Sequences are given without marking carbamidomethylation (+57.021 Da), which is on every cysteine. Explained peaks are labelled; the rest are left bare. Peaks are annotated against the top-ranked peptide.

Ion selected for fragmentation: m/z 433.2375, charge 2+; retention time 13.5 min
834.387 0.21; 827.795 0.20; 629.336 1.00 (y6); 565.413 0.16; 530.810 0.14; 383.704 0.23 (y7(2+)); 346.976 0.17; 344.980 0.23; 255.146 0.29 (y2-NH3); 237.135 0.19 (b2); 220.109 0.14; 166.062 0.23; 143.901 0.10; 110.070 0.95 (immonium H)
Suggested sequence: VHSGNVPR
Reliability: 90%
Other possibilities: none
Modifications: none
Monoisotopic mass: 864.4566 Da
Intensity explained: 63%
Residues whose order the peaks leave open: S3-R8

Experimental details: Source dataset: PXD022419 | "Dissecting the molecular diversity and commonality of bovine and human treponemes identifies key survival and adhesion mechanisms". Recorded for this sample: material: cell pellet. The enzyme used for digestion was trypsin. Data were collected on Q Exactive.